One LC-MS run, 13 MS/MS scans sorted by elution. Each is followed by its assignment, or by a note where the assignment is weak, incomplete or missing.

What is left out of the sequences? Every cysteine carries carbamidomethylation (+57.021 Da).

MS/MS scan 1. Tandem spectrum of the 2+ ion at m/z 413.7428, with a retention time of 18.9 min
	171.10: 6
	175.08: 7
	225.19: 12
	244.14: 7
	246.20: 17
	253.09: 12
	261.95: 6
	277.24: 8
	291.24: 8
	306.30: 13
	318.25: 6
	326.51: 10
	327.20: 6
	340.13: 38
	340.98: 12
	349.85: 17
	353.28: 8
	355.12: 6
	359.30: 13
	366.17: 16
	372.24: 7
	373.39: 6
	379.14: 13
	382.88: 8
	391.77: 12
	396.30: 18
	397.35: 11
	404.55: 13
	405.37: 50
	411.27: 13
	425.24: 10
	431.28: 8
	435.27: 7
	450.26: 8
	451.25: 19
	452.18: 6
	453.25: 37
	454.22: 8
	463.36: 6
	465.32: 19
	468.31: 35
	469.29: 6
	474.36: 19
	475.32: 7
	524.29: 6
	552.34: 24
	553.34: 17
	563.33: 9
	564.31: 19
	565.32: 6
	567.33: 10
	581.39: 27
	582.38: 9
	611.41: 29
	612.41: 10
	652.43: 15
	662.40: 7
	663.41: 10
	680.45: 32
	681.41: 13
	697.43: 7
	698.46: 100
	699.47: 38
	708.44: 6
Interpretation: KSHDIVK (90%)
Identified fragments:
246.20	y2 +VK
359.30	y3 +I
474.36	y4 +D
611.41	y5 +H
306.30	y5++
698.46	y6 +S
349.85	y6++
353.28	b3 +KSH
468.31	b4 +D
581.39	b5 +I
680.45	b6 +V
450.26	b4-H2O
451.25	b4-NH3
563.33	b5-H2O
564.31	b5-NH3
662.40	b6-H2O
663.41	b6-NH3
452.18	b4-NH3 iso1
469.29	b4 iso1
475.32	y4 iso1
565.32	b5-NH3 iso1
582.38	b5 iso1
612.41	y5 iso1
699.47	y6 iso1

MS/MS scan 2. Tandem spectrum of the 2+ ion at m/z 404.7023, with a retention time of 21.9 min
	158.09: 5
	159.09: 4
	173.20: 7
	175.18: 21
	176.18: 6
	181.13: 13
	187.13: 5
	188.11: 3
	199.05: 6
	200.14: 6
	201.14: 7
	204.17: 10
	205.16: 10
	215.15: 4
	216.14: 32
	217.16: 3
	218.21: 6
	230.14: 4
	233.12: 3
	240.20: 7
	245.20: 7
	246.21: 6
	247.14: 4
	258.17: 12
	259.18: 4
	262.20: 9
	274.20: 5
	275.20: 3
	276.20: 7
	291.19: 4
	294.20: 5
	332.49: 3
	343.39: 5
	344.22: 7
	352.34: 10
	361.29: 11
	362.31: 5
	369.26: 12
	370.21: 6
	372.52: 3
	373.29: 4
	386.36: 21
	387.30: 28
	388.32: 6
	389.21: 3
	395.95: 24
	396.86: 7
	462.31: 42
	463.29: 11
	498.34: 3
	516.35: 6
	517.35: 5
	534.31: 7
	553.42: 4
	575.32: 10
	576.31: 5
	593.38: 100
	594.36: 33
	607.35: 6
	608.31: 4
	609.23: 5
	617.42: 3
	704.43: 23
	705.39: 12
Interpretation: SQMTVSR (95%)
Identified fragments:
175.18	y1 +R
262.20	y2 +S
361.29	y3 +V
462.31	y4 +T
593.38	y5 +M
216.14	b2 +SQ
245.20	y2-NH3
344.22	y3-NH3
575.32	y5-H2O
704.43	y6-NH3
352.34	y6-H2O++
199.05	b2-NH3
395.95	precursor-H2O++
463.29	y4 iso1
594.36	y5 iso1
705.39	y6-NH3 iso1

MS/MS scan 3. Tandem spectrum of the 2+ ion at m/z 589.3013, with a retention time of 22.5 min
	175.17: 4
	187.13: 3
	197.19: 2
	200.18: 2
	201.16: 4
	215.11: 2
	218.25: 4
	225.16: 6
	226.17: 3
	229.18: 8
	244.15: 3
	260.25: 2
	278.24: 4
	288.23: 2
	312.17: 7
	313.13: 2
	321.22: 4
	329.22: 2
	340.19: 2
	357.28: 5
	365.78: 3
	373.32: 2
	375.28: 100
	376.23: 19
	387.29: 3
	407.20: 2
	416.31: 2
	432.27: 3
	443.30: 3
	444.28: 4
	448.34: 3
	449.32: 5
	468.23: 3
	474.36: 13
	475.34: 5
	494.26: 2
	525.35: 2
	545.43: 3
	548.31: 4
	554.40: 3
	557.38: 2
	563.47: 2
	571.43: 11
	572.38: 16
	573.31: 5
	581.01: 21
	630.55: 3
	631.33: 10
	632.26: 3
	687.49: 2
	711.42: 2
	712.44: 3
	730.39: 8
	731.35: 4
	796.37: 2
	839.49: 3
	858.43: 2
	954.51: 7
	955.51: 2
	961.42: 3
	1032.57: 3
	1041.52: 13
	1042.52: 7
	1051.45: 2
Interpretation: no confident match

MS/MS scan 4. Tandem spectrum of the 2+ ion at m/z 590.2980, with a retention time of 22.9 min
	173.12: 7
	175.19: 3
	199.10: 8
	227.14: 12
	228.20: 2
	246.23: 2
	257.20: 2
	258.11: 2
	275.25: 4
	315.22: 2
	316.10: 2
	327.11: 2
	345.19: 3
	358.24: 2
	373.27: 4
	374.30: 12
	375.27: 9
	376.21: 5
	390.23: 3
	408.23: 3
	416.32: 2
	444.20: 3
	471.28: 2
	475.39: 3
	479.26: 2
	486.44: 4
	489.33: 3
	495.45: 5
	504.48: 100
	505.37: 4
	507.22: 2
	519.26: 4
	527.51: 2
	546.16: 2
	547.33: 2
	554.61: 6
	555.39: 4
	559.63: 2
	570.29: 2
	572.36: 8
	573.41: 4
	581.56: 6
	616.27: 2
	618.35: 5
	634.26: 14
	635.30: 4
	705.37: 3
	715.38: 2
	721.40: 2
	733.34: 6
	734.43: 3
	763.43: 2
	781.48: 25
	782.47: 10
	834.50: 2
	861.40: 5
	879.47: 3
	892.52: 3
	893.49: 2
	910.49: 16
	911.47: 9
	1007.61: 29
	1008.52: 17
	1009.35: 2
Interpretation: ATPEYEDVKK (99%)
Identified fragments:
275.25	y2 +KK
374.30	y3 +V
489.33	y4 +D
618.35	y5 +E
781.48	y6 +Y
910.49	y7 +E
1007.61	y8 +P
504.48	y8++
173.12	b2 +AT
257.20	y2-H2O
763.43	y6-H2O
892.52	y7-H2O
782.47	y6 iso1
911.47	y7 iso1
1008.52	y8 iso1

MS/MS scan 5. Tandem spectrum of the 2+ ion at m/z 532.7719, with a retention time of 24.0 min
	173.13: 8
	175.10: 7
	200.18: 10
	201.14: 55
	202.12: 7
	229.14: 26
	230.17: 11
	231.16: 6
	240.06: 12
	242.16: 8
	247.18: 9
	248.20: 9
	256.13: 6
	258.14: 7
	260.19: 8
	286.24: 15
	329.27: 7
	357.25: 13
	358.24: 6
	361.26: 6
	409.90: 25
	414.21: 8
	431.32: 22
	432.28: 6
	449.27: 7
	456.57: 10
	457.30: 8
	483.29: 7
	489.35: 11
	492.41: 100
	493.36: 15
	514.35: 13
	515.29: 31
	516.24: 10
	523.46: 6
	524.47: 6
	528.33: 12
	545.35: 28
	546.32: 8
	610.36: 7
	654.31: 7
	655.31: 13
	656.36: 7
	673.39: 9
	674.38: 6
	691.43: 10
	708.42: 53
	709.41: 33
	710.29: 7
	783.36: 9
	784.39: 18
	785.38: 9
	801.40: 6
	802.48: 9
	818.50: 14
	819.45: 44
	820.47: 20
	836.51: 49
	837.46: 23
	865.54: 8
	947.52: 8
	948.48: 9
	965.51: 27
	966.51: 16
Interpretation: VEQYNGNLK (99%)
Identified fragments:
260.19	y2 +LK
431.32	y4 +GN
545.35	y5 +N
708.42	y6 +Y
836.51	y7 +Q
965.51	y8 +E
483.29	y8++
229.14	b2 +VE
357.25	b3 +Q
242.16	y2-H2O
414.21	y4-NH3
528.33	y5-NH3
818.50	y7-H2O
819.45	y7-NH3
947.52	y8-H2O
948.48	y8-NH3
673.39	b6-H2O
201.14	a2
329.27	a3
691.43	b6 or y6-NH3
432.28	y4 iso1
546.32	y5 iso1
820.47	y7-NH3 iso1
837.46	y7 iso1
966.51	y8 iso1

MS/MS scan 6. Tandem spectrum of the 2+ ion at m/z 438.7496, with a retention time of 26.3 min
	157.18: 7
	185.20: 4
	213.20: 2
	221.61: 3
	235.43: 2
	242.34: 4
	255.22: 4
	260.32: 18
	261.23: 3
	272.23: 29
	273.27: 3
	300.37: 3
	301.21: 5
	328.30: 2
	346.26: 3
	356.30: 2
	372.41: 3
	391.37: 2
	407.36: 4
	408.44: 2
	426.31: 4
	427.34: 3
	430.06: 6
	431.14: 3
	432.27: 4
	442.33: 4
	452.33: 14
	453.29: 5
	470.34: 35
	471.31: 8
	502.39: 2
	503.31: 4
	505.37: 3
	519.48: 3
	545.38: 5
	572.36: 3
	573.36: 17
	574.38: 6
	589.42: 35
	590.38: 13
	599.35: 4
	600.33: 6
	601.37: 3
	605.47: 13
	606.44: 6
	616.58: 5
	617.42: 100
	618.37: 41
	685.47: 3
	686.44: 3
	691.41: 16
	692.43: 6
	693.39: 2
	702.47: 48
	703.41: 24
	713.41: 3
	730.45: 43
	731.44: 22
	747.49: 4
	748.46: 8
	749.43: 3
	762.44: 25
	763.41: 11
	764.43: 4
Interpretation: RDPTFLK (65%)
Identified fragments:
260.32	y2 +LK
407.36	y3 +F
605.47	y5 +PT
272.23	b2 +RD
470.34	b4 +PT
617.42	b5 +F
730.45	b6 +L
255.22	b2-NH3
452.33	b4-H2O
599.35	b5-H2O
600.33	b5-NH3
713.41	b6-NH3
702.47	a6 or y6-H2O
471.31	b4 iso1
601.37	b5-NH3 iso1
606.44	y5 iso1
618.37	b5 iso1
731.44	b6 iso1

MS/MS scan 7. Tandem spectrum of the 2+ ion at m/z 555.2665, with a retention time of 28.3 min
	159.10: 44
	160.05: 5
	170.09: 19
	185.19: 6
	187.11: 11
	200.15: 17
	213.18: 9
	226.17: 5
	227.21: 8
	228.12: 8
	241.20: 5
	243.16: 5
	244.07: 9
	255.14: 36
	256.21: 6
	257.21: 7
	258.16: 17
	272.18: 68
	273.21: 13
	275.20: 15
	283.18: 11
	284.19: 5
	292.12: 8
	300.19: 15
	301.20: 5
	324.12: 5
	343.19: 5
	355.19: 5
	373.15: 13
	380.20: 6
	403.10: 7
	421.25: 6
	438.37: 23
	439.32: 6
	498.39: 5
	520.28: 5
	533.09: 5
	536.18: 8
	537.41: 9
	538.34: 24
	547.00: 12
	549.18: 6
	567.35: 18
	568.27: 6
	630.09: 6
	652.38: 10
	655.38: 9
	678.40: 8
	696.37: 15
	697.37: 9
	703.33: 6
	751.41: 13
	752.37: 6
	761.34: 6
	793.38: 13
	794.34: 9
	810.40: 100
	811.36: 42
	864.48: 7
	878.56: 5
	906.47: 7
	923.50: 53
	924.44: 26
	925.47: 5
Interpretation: WLNEEYQK (98%)
Identified fragments:
275.20	y2 +QK
438.37	y3 +Y
567.35	y4 +E
696.37	y5 +E
810.40	y6 +N
923.50	y7 +L
300.19	b2 +WL
257.21	y2-H2O
258.16	y2-NH3
421.25	y3-NH3
678.40	y5-H2O
793.38	y6-NH3
906.47	y7-NH3
655.38	b5-NH3
272.18	a2
439.32	y3 iso1
568.27	y4 iso1
697.37	y5 iso1
811.36	y6 iso1
924.44	y7 iso1

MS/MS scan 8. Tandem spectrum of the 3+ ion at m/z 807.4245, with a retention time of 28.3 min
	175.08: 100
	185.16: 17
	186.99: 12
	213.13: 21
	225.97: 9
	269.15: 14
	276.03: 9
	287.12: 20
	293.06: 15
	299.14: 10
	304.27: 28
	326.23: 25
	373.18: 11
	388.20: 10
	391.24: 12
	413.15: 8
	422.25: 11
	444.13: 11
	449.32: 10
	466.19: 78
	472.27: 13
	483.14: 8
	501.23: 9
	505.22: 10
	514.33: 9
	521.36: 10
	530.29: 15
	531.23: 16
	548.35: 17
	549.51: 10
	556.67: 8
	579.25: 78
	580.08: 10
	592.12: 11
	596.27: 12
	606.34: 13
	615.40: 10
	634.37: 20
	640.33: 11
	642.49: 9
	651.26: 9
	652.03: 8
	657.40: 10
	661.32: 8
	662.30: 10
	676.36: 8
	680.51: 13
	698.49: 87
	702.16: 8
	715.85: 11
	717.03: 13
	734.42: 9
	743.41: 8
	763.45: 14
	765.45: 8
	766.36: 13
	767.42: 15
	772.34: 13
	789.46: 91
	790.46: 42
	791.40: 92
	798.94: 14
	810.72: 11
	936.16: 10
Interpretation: unidentified

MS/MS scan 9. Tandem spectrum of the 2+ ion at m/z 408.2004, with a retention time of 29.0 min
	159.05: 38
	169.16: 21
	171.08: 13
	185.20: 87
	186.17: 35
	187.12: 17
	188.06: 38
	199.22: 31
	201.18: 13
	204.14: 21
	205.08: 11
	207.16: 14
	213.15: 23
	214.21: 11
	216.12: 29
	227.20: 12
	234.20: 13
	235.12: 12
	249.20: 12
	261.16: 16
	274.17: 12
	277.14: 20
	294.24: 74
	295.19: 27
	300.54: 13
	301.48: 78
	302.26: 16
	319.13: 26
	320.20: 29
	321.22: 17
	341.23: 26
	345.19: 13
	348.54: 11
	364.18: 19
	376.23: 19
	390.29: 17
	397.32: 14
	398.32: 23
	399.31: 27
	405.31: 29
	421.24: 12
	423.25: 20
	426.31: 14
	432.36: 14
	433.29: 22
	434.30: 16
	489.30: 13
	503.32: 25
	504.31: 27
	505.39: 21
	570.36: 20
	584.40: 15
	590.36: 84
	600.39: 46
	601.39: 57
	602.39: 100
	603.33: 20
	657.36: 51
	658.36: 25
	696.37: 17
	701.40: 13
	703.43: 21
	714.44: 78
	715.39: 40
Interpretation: TGSFEFK (85%)
Identified fragments:
294.24	y2 +FK
423.25	y3 +E
570.36	y4 +F
657.36	y5 +S
714.44	y6 +G
159.05	b2 +TG
504.31	b5-H2O
399.31	precursor-H2O++
658.36	y5 iso1
715.39	y6 iso1

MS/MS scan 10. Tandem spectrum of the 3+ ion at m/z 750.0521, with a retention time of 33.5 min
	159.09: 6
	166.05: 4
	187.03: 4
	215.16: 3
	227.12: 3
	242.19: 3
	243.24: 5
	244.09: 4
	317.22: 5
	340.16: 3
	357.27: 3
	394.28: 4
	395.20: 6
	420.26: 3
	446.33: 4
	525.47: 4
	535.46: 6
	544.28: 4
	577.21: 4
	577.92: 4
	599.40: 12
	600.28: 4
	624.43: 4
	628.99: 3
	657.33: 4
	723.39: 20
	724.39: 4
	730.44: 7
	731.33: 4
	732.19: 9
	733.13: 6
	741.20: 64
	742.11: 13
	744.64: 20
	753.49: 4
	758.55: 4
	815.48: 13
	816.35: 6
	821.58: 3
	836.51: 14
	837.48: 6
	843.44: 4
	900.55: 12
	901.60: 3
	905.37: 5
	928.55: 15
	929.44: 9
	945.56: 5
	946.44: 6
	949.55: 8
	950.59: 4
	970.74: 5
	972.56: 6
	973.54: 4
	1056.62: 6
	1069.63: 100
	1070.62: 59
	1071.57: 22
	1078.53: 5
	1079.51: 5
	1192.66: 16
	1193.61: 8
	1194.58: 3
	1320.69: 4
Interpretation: none found

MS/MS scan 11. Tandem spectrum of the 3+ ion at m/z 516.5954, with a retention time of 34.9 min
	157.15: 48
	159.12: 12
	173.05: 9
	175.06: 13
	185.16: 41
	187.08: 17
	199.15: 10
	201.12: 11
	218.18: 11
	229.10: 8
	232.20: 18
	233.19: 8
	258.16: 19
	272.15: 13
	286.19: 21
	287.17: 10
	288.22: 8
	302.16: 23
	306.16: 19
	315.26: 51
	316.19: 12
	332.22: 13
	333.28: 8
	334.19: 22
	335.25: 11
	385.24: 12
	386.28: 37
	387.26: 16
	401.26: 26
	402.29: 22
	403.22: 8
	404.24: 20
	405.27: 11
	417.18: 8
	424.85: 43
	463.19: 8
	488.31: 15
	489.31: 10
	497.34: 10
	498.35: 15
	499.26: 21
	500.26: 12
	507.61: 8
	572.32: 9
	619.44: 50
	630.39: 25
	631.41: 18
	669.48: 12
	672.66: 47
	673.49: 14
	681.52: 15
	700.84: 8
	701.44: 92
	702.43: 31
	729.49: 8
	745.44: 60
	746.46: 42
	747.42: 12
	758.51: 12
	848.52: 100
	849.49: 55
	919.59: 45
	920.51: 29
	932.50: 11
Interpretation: no peptide assigned

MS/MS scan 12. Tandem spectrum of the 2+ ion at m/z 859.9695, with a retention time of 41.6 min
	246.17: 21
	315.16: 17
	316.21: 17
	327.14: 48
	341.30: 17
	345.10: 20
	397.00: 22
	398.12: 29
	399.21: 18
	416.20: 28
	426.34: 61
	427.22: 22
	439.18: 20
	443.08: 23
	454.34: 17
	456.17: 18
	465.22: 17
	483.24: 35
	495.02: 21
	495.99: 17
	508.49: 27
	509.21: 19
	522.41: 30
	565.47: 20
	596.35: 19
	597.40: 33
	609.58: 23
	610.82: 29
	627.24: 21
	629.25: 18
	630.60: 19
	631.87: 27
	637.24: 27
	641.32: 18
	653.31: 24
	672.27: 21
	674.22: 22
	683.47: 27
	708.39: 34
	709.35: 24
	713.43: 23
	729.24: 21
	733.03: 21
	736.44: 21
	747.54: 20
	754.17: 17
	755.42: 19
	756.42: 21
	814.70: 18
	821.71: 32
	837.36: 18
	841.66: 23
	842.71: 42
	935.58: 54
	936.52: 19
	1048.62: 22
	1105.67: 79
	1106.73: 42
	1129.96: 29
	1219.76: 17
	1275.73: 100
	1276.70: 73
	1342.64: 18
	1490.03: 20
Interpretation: ETGGVGLGLNIADYIVK (99%)
Identified fragments:
246.17	y2 +VK
522.41	y4 +YI
708.39	y6 +AD
821.71	y7 +I
935.58	y8 +N
1048.62	y9 +L
1105.67	y10 +G
1275.73	y12 +GL
345.10	b4
341.30	y3-H2O
327.14	b4-H2O
426.34	b5-H2O
483.24	b6-H2O
596.35	b7-H2O
653.31	b8-H2O
1342.64	b14-H2O
416.20	a5
756.42	a9
427.22	b5-H2O iso1
936.52	y8 iso1
1106.73	y10 iso1
1276.70	y12 iso1

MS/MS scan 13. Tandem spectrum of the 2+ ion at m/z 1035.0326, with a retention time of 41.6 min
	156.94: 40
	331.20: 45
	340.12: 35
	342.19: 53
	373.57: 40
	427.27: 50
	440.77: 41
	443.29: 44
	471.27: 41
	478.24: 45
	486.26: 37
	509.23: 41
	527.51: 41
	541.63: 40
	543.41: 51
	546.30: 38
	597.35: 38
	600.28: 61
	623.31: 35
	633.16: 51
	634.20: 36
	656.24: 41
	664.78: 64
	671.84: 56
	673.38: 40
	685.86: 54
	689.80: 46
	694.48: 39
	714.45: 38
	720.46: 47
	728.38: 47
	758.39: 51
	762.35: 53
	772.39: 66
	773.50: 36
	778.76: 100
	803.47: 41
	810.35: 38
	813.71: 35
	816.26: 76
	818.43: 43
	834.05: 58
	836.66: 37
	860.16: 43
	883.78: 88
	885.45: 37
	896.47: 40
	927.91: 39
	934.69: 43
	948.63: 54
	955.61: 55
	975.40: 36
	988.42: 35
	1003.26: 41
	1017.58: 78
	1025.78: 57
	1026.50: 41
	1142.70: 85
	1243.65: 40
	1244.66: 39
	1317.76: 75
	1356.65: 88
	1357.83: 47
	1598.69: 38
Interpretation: unassigned

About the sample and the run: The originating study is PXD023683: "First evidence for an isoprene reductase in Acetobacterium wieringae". Experimental condition: organism: enrichment culture (Acetobacterium wieringae and Comamonas sp.); material: cells; medium: H2/bicarbonate minimal medium; treatment: isoprene; time: 10 days. The digest was prepared with trypsin. Measured on Orbitrap Fusion Lumos (HCD). The fragment scans are low resolution (about ±0.5 m/z).